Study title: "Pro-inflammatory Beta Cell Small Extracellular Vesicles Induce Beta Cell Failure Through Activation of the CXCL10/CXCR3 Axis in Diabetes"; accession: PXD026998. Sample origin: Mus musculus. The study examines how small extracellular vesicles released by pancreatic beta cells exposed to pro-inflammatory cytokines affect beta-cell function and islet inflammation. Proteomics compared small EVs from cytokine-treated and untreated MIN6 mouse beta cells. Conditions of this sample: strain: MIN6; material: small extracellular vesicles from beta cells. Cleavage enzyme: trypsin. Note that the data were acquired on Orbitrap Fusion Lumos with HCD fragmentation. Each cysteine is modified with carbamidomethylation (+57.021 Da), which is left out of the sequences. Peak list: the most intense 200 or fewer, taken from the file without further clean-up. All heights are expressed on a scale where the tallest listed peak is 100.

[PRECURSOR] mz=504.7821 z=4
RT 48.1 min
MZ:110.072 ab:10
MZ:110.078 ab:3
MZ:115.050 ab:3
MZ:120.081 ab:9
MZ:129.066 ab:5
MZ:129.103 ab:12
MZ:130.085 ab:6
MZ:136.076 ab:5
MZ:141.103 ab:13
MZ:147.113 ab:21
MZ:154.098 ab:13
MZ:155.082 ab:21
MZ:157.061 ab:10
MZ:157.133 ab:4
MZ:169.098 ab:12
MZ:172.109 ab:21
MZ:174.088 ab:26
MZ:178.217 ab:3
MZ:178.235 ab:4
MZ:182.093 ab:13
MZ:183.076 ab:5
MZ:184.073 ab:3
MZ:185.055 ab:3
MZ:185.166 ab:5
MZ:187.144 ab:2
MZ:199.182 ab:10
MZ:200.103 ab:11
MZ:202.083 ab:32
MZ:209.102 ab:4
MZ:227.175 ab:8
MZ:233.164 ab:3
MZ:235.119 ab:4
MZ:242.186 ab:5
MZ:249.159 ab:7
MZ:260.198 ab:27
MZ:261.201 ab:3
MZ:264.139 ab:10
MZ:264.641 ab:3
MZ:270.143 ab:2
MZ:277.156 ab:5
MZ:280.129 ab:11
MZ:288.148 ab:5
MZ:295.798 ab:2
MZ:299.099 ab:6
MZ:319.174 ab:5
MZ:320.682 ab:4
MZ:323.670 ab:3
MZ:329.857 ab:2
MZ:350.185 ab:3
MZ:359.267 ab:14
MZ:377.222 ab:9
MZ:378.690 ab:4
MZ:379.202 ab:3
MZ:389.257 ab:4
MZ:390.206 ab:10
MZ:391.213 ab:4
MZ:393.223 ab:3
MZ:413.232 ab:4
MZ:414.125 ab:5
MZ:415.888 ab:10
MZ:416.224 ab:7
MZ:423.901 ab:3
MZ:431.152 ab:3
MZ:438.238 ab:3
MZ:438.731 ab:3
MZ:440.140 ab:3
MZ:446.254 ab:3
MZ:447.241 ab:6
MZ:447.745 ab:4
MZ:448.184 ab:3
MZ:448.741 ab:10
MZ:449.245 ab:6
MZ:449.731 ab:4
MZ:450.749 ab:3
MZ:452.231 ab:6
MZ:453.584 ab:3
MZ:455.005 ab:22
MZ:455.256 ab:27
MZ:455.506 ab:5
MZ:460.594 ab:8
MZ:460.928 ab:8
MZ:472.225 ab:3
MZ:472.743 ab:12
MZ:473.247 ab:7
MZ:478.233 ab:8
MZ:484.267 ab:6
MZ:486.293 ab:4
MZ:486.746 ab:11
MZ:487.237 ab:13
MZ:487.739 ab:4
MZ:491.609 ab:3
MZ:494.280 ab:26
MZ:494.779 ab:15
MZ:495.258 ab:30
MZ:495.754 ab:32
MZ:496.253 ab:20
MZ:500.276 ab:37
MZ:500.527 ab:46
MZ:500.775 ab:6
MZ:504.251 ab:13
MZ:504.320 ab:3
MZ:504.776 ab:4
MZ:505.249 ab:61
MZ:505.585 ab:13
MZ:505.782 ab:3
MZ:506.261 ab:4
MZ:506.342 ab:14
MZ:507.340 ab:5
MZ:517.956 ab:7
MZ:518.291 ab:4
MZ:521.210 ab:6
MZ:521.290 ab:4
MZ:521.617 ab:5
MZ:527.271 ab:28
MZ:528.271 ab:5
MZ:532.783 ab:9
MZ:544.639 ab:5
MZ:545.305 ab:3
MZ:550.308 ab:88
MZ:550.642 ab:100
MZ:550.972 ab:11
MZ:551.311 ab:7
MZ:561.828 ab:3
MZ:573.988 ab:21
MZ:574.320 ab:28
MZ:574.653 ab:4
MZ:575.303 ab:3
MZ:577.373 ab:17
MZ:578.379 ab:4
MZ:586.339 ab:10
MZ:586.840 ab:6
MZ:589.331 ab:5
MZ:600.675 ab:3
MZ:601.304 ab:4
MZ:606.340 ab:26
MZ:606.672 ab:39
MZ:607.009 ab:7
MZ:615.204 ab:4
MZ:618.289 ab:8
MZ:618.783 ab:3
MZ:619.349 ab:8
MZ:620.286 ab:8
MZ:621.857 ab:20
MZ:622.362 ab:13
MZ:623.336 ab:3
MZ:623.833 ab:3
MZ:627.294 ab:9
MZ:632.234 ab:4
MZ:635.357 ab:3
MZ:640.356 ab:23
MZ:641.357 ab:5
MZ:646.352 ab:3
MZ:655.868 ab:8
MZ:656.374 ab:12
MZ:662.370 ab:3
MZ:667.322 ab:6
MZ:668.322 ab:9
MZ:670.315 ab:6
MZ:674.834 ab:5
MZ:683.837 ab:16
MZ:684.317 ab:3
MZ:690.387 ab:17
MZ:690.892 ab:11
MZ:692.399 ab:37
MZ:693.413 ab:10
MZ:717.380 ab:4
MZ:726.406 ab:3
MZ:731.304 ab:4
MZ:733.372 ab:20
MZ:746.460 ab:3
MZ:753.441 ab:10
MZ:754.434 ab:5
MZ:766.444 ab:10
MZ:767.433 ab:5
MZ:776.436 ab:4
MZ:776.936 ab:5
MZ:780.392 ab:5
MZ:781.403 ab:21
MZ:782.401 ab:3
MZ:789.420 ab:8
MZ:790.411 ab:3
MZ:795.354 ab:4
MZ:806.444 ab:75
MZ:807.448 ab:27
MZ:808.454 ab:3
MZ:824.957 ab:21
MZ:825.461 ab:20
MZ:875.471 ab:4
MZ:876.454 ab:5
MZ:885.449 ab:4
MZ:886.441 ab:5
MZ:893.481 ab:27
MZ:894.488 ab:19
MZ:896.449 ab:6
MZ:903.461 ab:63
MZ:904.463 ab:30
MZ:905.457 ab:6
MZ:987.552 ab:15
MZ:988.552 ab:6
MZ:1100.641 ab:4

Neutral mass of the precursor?
Applying (m/z − 1.00728) × 4 yields 2015.099 Da.

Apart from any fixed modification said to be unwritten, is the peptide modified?
The answer is no.

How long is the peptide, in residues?
The peptide has 20 residues.

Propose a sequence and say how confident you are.
QAPAPTAHAALPHLLHASGR
Match confidence: very likely

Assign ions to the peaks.
imm(H) 110.072
a2 172.109
b2-H2O 182.093
b2-NH3 183.076
b2 200.103
y5²⁺ 264.139
y5²⁺ 13C 264.641
internal-APT 270.143
b3-NH3 280.129
y3 319.174
y6²⁺ 320.682
y9³⁺ 329.857
b4-H2O 350.185
y7²⁺ 377.222
b8-H2O²⁺ 378.690
y4 390.206
y4 13C 391.213
internal-HAAL 393.223
internal-PAPTA 438.238
b5-H2O 447.241
b10-H2O²⁺ 449.731
y18⁴⁺ 455.005
y18⁴⁺ 13C 455.256
y18⁴⁺ 13C2 455.506
y13³⁺ 460.594
y13³⁺ 13C 460.928
y14³⁺ 484.267
y9²⁺ 494.280
y9²⁺ 13C 494.779
p-H2O⁴⁺ 500.276
p-NH3⁴⁺ 500.527
p-NH3⁴⁺ 13C 500.775
p⁴⁺ 504.776
y15³⁺ 517.956
y15³⁺ 13C 518.291
y5 527.271
y5 13C 528.271
y16³⁺ 550.308
y16³⁺ 13C 550.642
y16³⁺ 13C2 550.972
y16³⁺ 13C3 551.311
y17³⁺ 573.988
y17³⁺ 13C 574.320
y17³⁺ 13C2 574.653
y11²⁺ 586.339
y11²⁺ 13C 586.840
y18³⁺ 606.340
y18³⁺ 13C 606.672
y18³⁺ 13C2 607.009
y12²⁺ 621.857
y12²⁺ 13C 622.362
y6-NH3 623.336
y6 640.356
y6 13C 641.357
y13²⁺ 690.387
y13²⁺ 13C 690.892
y7 753.441
y15-H2O²⁺ 767.433
y15²⁺ 776.436
y15²⁺ 13C 776.936
y16²⁺ 824.957
y16²⁺ 13C 825.461
y9 987.552
y9 13C 988.552
y10 1100.641